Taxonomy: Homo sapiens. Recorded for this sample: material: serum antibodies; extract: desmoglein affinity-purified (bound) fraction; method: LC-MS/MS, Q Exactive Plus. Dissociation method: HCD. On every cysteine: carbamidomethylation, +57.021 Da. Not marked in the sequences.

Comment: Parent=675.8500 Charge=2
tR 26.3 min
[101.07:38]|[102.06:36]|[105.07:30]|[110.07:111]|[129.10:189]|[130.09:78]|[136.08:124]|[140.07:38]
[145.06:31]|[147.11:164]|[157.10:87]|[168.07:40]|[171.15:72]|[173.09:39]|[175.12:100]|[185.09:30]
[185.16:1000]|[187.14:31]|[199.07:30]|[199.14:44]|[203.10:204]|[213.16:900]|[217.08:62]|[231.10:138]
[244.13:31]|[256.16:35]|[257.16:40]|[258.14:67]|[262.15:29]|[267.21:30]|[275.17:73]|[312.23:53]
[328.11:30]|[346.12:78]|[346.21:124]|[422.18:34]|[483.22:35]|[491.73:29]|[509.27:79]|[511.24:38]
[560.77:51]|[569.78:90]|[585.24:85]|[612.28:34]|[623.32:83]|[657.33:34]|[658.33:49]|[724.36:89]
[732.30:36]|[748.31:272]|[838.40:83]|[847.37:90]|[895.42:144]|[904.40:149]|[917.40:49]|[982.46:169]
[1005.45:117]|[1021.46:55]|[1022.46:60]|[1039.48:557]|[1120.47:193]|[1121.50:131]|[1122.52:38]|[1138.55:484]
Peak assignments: 185.16 (a2); 213.16 (b2); 1039.48 (y10); 1138.55 (y11); 129.10 (y1-H2O); 982.46 (y9); 147.11 (y1); 895.42 (y8); 136.08 (imm Y); 346.21 (y3); 569.78 (y11^2); 724.36 (y6); 157.10 (internal VG); 838.40 (y7); 623.32 (y5); 509.27 (y4); 130.09 (y1-NH3); 275.17 (y2); 171.15 (internal VV-CO); 258.14 (y2-NH3); 1022.46 (y10-H2O 13C); 1021.46 (y10-H2O); 312.23 (b3); 560.77 (y11-H2O^2); 199.14 (internal VV); 257.16 (y2-H2O); 511.24 (y10-H2O^2); 101.07 (imm Q); 256.16 (internal VVG); 483.22 (y9-NH3^2); 244.13 (internal VGS); 145.06 (internal GS); 491.73 (y9^2)
First choice: IVVGSGNTNYAQK (90%)
Mods: none
Calculated monoisotopic mass: 1349.6939 Da
Precursor error: -6.3 ppm
Bond coverage: 11 of 12
Protein's organism: Homo sapiens
Observed mass: 1349.685 Da